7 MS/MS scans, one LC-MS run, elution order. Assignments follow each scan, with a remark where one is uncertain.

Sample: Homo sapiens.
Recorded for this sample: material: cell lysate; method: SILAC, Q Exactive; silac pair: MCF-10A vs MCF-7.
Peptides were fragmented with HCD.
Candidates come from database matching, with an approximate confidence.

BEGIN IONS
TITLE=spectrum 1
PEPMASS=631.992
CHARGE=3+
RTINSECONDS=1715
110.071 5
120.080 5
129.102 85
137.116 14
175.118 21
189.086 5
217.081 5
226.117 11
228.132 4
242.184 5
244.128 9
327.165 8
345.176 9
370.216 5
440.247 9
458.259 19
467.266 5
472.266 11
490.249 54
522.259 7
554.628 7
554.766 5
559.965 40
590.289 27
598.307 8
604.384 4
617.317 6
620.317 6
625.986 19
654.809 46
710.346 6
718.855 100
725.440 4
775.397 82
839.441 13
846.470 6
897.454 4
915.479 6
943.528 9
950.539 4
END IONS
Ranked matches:
1) TDKLKEAETRAEFAER: 0.99
Modifications: none
Theoretical neutral mass: 1892.9592 Da
Species: Homo sapiens
Precursor neutral mass: 1892.954 Da
Peak annotations: 120.08: imm F | 175.12: y1 | 189.09: a2 | 217.08: b2 | 242.18: internal KL | 244.13: internal DK | 327.17: b3-H2O | 345.18: b3 | 440.25: b4-H2O | 458.26: b4 | 490.25: y8++ | 522.26: y4 | 554.77: y9++ | 559.97: y14+++ | 590.29: y10++ | 598.31: y15+++ | 625.99: prec-H2O+++ | 654.81: y11++ | 710.35: y12-NH3++ | 718.86: y12++ | 775.40: y13++ | 839.44: y14++ | 897.45: b8-H2O | 915.48: b8

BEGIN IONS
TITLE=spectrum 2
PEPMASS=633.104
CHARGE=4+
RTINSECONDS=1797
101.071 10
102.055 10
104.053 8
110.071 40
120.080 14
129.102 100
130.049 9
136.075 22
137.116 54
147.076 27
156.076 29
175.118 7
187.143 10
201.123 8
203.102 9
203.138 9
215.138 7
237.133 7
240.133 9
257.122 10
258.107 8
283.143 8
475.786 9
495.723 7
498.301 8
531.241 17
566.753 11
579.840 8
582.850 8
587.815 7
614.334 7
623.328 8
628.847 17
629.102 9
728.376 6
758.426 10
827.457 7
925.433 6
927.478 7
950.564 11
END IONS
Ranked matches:
1) KQAEKNVEKKIDKYTEVLKTH: 0.90
Modifications: none
Theoretical neutral mass: 2528.3962 Da
Species: Homo sapiens
Precursor neutral mass: 2528.387 Da
Peak annotations: 101.07: imm Q | 102.06: imm E | 110.07: imm H | 120.08: b2-H2O++ | 136.08: imm Y | 156.08: y1 | 240.13: b2-NH3 | 257.12: y2 | 498.30: y4 | 628.85: prec-NH3++++ | 629.10: prec-NH3++++ M+1 | 758.43: b19+++ | 827.46: y7 | 927.48: b8

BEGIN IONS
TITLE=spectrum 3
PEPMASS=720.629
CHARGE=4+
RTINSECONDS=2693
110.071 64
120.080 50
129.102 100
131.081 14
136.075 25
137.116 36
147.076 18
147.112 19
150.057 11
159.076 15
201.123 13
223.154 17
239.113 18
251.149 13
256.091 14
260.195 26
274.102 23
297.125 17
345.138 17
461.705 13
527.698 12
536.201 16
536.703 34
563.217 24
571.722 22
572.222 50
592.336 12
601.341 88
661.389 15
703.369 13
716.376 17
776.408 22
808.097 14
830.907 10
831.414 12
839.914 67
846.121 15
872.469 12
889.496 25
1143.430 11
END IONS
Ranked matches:
1) ASDALDKIRYESLTDPSKLDSGKELK: 0.90
Modifications: none
Theoretical neutral mass: 2878.4924 Da
Precursor neutral mass: 2878.487 Da
Peak annotations: 129.10: y1-H2O | 131.08: a2 | 136.08: imm Y | 147.11: y1 | 159.08: b2 | 201.12: internal SL | 256.09: b3-H2O | 260.20: y2 | 274.10: b3 | 345.14: b4 | 592.34: y11-H2O++ | 601.34: y11++ | 661.39: y6 | 716.38: prec-NH3++++ | 776.41: y7 | 808.10: y21+++ | 830.91: b15-H2O++ | 831.41: b15-H2O++ M+1 | 839.91: b15++ | 872.47: y8-NH3 | 889.50: y8

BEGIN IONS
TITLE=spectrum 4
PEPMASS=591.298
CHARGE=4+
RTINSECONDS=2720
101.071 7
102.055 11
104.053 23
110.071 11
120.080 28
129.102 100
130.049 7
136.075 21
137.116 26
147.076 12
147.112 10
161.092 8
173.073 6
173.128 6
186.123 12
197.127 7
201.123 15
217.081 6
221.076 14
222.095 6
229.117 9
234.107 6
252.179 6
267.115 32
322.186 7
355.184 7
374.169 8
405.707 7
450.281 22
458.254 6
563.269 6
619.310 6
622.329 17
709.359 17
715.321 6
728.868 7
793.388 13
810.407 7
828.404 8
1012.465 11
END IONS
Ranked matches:
1) MYKTDLEKDIISDTSGDFRK: 0.90
Modifications: none
Theoretical neutral mass: 2361.1522 Da
Precursor neutral mass: 2361.163 Da
Peak annotations: 102.06: imm E | 104.05: imm M | 120.08: imm F | 129.10: y1-H2O | 136.08: imm Y | 147.11: y1 | 173.13: internal IS-CO | 201.12: internal IS | 217.08: internal TD | 229.12: internal DL | 267.12: a2 | 355.18: y6++ | 405.71: y7++ | 450.28: y3 | 619.31: b10++ | 622.33: y5 | 709.36: y6 | 793.39: y7-NH3 | 810.41: y7 | 1012.47: y9

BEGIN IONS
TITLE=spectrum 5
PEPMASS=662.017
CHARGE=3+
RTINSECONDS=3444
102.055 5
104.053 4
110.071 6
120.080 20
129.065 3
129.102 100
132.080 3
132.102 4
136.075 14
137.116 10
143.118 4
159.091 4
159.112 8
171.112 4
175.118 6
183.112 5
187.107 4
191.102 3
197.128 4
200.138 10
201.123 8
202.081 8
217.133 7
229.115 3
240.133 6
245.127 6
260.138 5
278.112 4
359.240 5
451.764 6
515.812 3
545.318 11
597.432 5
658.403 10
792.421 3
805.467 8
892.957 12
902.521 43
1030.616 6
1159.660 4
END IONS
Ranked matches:
1) AKSNYNFEKPFLWLAR: 0.99
Modifications: none
Theoretical neutral mass: 1983.0367 Da
Species: Homo sapiens
Precursor neutral mass: 1983.029 Da
Peak annotations: 102.06: imm E | 120.08: imm F | 136.08: imm Y | 159.09: imm W | 175.12: y1 | 183.11: b2-NH3 | 200.14: b2 | 202.08: internal SN | 217.13: internal PF-CO | 245.13: internal PF | 278.11: internal NY | 359.24: y3 | 451.76: y7++ | 515.81: y8++ | 545.32: y4 | 658.40: y5 | 792.42: y12++ | 805.47: y6 | 892.96: y14++ | 902.52: y7 | 1030.62: y8 | 1159.66: y9

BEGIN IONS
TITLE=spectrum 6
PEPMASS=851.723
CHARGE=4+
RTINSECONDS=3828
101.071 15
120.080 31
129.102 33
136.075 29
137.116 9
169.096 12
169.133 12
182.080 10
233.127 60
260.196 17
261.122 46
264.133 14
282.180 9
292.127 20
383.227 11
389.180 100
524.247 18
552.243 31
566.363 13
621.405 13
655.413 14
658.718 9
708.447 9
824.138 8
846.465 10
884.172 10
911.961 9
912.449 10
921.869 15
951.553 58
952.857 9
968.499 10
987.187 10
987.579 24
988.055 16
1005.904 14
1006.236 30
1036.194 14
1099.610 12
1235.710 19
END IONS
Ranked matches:
1) PYQYPALTPEQKKELSDIAHRIVAPGKGILA: 0.60
Precursor neutral mass: 3402.863 Da
Peak annotations: 101.07: imm Q | 136.08: imm Y | 169.10: internal PA | 233.13: a2 | 261.12: b2 | 264.13: internal YQ-CO | 282.18: internal PAL | 292.13: internal YQ | 383.23: internal PALT | 389.18: b3 | 524.25: a4 | 552.24: b4 | 566.36: internal PGKGIL | 655.41: y7 | 708.45: y14++ | 824.14: y23+++ | 951.55: y27+++ | 1005.90: y28+++ | 1006.24: y28+++ M+1 | 1235.71: y23++

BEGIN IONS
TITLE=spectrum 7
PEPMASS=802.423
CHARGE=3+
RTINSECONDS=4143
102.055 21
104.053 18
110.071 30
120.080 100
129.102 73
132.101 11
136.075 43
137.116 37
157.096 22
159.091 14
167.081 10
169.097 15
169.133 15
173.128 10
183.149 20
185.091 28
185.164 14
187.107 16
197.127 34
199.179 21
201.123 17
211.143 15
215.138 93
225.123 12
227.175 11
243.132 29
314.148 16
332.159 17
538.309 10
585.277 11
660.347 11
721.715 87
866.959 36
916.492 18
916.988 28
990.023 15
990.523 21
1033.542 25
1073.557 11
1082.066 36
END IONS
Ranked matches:
1) ELPSFVGEKVDEEGLKKLMGSL: 0.90
Modifications: none
Theoretical neutral mass: 2404.2560 Da
Species: Homo sapiens
Precursor neutral mass: 2404.247 Da
Peak annotations: 102.06: a1 | 104.05: imm M | 120.08: imm F | 129.10: internal VG-CO | 132.10: y1 | 157.10: internal VG | 167.08: internal PS-H2O | 183.15: internal LP-CO | 185.09: internal PS | 201.12: y2-H2O | 211.14: internal LP | 215.14: a2 | 225.12: b2-H2O | 243.13: b2 | 314.15: internal PSF-H2O | 332.16: internal PSF | 538.31: y10++ | 660.35: y12++ | 721.72: y20+++ | 866.96: y16++ | 916.49: y17++ | 916.99: y17++ M+1 | 990.02: y18++ | 990.52: y18++ M+1 | 1033.54: y19++ | 1073.56: y20-NH3++ | 1082.07: y20++